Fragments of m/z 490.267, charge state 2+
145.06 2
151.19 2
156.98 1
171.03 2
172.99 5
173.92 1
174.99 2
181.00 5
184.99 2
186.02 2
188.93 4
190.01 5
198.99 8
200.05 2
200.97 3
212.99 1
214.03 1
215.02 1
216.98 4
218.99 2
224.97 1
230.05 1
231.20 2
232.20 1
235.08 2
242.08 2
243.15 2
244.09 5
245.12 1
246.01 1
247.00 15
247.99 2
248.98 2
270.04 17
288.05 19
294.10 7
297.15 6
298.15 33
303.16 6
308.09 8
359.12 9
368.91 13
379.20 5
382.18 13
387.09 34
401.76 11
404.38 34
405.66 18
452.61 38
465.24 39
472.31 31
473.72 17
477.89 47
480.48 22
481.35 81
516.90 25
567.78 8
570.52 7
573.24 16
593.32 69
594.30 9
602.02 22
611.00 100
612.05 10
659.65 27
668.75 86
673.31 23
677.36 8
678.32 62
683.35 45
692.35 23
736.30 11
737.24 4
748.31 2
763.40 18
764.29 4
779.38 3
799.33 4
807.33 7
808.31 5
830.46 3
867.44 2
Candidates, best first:
- DTAVQGNIR(+6.02) 99%
Mods: a heavy SILAC label on R9
Molecular formula: C33[13C]6H68N14O15
Theoretical neutral mass: 978.5190 Da
Intensity explained: 31%
Cleavages seen: 6 of 8
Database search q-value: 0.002
Organism: Homo sapiens
Order not fixed by the main ion series: D1-T2, G6-N7
Annotation: 181.00 (y1); 198.99 (b2-H2O); 216.98 (b2); 270.04 (b3-H2O); 288.05 (b3); 294.10 (y2); 297.15 (y5 2+); 359.12 (a4); 382.18 (y7 2+); 387.09 (b4); 465.24 (y4); 481.35 (prec-H2O 2+); 593.32 (y5); 594.30 (y5 M+1); 692.35 (y6); 763.40 (y7); 764.29 (y7 M+1); 799.33 (b8)

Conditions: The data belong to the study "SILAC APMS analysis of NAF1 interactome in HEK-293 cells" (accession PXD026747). This one is from Homo sapiens. The sample: strain: Flp-In T-REx 293; material: cells; time: 3 h induction. Proteins were subjected to digestion with trypsin. Instrument of acquisition: LTQ Orbitrap Elite. Low-resolution MS/MS; allow 0.5 m/z on fragment masses.